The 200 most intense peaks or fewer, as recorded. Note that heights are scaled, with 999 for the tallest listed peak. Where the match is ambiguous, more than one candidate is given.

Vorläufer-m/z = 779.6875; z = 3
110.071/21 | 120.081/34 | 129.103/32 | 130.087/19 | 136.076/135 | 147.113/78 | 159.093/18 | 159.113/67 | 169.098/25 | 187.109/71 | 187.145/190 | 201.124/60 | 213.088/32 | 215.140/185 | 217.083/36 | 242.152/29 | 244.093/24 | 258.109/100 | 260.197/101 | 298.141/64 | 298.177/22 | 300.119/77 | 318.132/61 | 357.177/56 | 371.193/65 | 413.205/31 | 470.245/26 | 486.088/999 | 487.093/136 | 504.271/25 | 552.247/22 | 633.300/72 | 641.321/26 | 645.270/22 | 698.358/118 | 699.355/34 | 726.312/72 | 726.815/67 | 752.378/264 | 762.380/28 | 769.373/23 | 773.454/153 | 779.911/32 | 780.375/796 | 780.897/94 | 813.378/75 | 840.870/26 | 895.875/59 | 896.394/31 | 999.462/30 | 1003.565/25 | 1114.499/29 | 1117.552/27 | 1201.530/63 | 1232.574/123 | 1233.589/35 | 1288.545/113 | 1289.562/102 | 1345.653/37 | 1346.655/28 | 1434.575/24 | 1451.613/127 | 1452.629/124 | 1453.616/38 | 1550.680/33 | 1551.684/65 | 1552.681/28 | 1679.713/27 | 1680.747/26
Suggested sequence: VSETLQEVYSSDWDGHEDLK
Posterior probability: 99%
PTMs: none
Chemical formula: C101H149N25O39
Precursor mass error: -1.6 ppm
Intensity explained: 33%
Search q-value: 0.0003
Measured neutral mass: 2336.041 Da
Order taken from the database: V1-S2, E3-Q6, E17-D18
Annotation: 110.07: immonium H, 129.10: y1-H2O, 130.09: y1-NH3, 136.08: immonium Y, 147.11: y1, 159.09: immonium W, 159.11: a2, 169.10: b2-H2O, 187.11: b2, 260.20: y2, 298.14: b3-H2O, 300.12: internal SET-H2O, 318.13: internal SET, 357.18: internal QEV, 371.19: internal LQE, 504.27: y4, 641.32: y5, 698.36: y6, 699.36: y6 13C, 726.31: y12++, 726.82: y12++ 13C, 769.37: b7-H2O, 813.38: y7, 895.88: y15-NH3++, 999.46: y8, 1114.50: y9, 1201.53: y10, 1288.55: y11, 1434.58: y12-NH3, 1451.61: y12, 1452.63: y12 13C, 1550.68: y13, 1679.71: y14

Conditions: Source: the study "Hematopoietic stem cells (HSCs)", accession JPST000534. In terms of species, the sample is from Mus musculus. enzyme=trypsin. Instrument | Orbitrap Fusion Lumos.